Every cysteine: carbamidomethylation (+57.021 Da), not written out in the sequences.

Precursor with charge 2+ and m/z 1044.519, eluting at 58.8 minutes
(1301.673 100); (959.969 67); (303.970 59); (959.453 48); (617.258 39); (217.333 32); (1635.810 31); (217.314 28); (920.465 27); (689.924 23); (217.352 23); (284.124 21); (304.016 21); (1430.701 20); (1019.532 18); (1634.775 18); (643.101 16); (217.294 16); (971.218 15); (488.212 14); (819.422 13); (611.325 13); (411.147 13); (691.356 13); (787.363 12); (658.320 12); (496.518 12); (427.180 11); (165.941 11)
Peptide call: VAPDAGFEPNAVTQTNIESK
Confidence in the match: 0.90
Calculated monoisotopic mass: 2087.0171 Da
Protein match: Neural cell adhesion molecule 1b isoform X1 (ncam1b, A0A8M3B0V3)
Location: 1034-1053
Fragment matches:
* 1301.673 = y12
* 959.453 = y18^2+
* 617.258 = int PDAGFE
* 920.465 = y8
* 284.124 = int APD
* 1430.701 = y13
* 1019.532 = y9
* 1634.775 = y15
* 488.212 = int FEPN
* 819.422 = y7
* 691.356 = y6
* 787.363 = b8
* 658.320 = b7

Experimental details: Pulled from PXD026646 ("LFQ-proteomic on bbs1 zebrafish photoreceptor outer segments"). Source organism: Danio rerio. Experimental condition: material: photoreceptor outer segments (retina); genotype: bbs1 knockout; time: adult, 5 months; extract: sucrose gradient enriched outer segments. The protease here was trypsin. Instrument: Q Exactive HF; fragmentation: HCD.